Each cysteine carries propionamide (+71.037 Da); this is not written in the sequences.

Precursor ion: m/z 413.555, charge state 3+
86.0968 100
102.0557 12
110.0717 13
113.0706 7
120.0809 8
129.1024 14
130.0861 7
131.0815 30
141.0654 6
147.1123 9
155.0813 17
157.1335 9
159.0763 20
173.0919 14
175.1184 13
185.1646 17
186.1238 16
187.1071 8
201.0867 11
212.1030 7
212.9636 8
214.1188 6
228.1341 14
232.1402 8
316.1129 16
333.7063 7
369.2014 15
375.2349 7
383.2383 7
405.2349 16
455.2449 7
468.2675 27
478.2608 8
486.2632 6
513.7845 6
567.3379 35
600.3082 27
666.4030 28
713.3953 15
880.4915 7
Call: ASAEDVVVVHGR (0.99)
Mods: none; Chemical formula: C52H87N17O18; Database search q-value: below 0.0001; From protein: Acetyl-CoA acyltransferase 1 (ACAA1, Q3ZC41)
Ions assigned:
175.1184 → y(1)
232.1402 → y(2)
369.2014 → y(3)
468.2675 → y(4)
567.3379 → y(5)
666.4030 → y(6)
333.7063 → y(6)++
383.2383 → y(7)++
880.4915 → y(8)
159.0763 → b(2)
141.0654 → b(2)-H2O
212.1030 → b(3)-H2O
131.0815 → a(2)
316.1129 → internal-AED
102.0557 → imm. E
110.0717 → imm. H

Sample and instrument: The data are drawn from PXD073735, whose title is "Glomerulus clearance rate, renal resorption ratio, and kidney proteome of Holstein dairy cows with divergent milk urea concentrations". The biological material was derived from Bos taurus. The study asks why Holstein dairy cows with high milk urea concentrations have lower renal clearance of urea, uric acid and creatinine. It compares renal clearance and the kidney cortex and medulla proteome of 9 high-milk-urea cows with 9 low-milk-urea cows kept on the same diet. Protease used: trypsin. Data acquired on Q Exactive HF.